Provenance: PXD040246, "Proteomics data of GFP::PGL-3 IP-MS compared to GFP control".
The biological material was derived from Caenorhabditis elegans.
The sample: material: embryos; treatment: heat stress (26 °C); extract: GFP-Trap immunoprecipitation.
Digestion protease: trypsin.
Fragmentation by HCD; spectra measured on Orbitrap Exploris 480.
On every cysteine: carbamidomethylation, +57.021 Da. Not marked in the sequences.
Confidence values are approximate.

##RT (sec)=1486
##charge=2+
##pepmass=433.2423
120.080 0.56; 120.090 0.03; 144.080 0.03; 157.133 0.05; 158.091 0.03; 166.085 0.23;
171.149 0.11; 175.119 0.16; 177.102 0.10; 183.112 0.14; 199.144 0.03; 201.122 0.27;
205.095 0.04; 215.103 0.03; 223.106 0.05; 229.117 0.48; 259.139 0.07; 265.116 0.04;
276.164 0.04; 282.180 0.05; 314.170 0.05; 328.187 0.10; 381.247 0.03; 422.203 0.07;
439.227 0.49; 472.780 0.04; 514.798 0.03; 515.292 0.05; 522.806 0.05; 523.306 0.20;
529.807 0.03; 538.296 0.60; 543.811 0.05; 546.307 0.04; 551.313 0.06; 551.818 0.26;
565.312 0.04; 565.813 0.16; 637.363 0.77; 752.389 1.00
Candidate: IDVVYTR
Conf.: 99%
Matched intensity: 65% | Source protein: E3 UFM1-protein ligase 1 homolog (ufl-1, Q17750) | Species: Caenorhabditis elegans | Neutral mass: 864.470 Da | Order not fixed by the main ion series: none
Annotation:
158.091,y1-NH3
171.149,internal-VV-CO
175.119,y1
199.144,internal-VV
201.122,a2
215.103,internal-DV
229.117,b2
259.139,y2-NH3
265.116,internal-YT
276.164,y2
314.170,internal-DVV
328.187,b3
422.203,y3-NH3
439.227,y3
538.296,y4
637.363,y5
752.389,y6